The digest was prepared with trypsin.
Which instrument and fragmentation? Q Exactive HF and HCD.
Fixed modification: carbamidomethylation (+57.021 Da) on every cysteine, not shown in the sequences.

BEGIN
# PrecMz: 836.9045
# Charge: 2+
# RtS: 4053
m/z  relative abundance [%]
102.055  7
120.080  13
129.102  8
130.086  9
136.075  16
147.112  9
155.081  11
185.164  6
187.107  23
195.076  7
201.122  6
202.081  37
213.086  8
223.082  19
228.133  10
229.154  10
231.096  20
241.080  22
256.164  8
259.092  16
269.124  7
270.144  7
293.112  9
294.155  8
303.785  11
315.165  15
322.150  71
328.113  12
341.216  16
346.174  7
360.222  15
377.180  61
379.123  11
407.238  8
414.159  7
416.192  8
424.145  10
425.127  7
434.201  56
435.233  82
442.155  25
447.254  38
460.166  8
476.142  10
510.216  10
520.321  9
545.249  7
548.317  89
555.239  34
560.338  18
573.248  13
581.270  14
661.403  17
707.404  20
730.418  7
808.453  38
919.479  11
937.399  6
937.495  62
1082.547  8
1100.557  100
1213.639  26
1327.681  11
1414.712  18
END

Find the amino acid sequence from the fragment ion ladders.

The precursor ion at m/z 836.9045 carries charge 2+, so its neutral mass is 1671.794 Da.

y-ion ladder, read starting at the C-terminus, from H2O plus a proton (19.018):
y1 147.112: +128.094 = K
y3 360.222: +213.110 = a gap that could be G + R, or N + V
y4 447.254: +87.032 = S
y5 560.338: +113.084 = L/I
y6 707.404: +147.066 = F
y7 808.453: +101.049 = T
y8 937.495: +129.042 = E
y9 1100.557: +163.062 = Y
y10 1213.639: +113.082 = L/I
y11 1327.681: +114.042 = N
y12 1414.712: +87.031 = S
Last y ion to whole peptide (MH+): 258.09 = maybe E + E

b fragments, read from the N-terminus, starting with one proton (1.007):
b2 259.092: +258.085 = maybe E + E
b4 460.166: +201.074 = a gap that could be N + S
b5 573.248: +113.082 = L/I

So far the sequence reads <gap 258.085>SNLYETFLS<gap 213.110>K, with masses in place of the unread parts. Any L could be I.

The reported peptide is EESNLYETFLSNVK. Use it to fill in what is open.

EE weighs 258.085, for the gap of 258.085.
NV weighs 213.111, for the gap of 213.110.
Peptide mass: 1671.799 Da (calculated).

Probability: 0.99
Interpreted peaks:
a1	102.055
F immonium	120.080
y1-H2O	129.102
y1-NH3	130.086
Y immonium	136.075
y1	147.112
internal LS	201.122
internal SN	202.081
internal NL	228.133
y2-NH3	229.154
a2	231.096
b2-H2O	241.080
b2	259.092
internal YE	293.112
internal SNL	315.165
b3-H2O	328.113
y3	360.222
b4-H2O	442.155
y4	447.254
b4	460.166
b5-H2O	555.239
y5	560.338
b5	573.248
y6	707.404
y7	808.453
y8-H2O	919.479
y8	937.495
y9-H2O	1082.547
y9	1100.557
y10	1213.639
y11	1327.681
y12	1414.712